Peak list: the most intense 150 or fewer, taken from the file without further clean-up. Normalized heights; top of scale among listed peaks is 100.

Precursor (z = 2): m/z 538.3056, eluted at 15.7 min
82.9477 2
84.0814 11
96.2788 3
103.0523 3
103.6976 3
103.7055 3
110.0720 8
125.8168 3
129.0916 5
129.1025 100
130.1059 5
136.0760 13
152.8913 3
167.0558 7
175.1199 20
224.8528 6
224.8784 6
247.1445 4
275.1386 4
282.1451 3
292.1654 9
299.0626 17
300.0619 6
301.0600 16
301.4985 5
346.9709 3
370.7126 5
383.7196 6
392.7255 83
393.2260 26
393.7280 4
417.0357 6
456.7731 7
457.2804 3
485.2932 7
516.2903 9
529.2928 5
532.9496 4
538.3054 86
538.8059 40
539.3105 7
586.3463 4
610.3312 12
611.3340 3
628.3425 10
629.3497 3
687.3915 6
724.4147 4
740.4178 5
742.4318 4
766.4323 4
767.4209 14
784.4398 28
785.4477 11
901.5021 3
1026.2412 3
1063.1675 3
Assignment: YKPTTPGRR (high, 99%)
Modifications: none
Calculated monoisotopic mass: 1074.5934 Da
Bond coverage: 6 of 8
Taxon: Streptomyces peucetius
Order taken from the database: P6-R8
Interpreted peaks: y1 = 175.12, y4 = 485.29, y5 = 586.35, y6 = 687.39, y7 = 784.44, y7^2 = 392.73, y8^2 = 456.77, b2 = 292.17, b8 = 901.50, y7-H2O = 766.43, y7-NH3 = 767.42, y7-H2O^2 = 383.72, b2-NH3 = 275.14, precursor-H2O^2 = 529.29, precursor^2 = 538.31, int PTTPGR = 610.33, immonium K-NH3 = 84.08, immonium Y = 136.08, y7^2 iso1 = 393.23, y7^2 iso2 = 393.73, precursor^2 iso1 = 538.81, precursor^2 iso2 = 539.31, int PTTPGR iso1 = 611.33, y7 iso1 = 785.45

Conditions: The sample was taken from Streptomyces peucetius subsp. caesius. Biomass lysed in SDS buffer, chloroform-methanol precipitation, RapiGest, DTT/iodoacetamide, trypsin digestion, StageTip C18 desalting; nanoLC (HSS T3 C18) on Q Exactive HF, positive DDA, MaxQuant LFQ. Proteolytic enzyme: trypsin. Spectra from Q Exactive HF, fragmentation method HCD.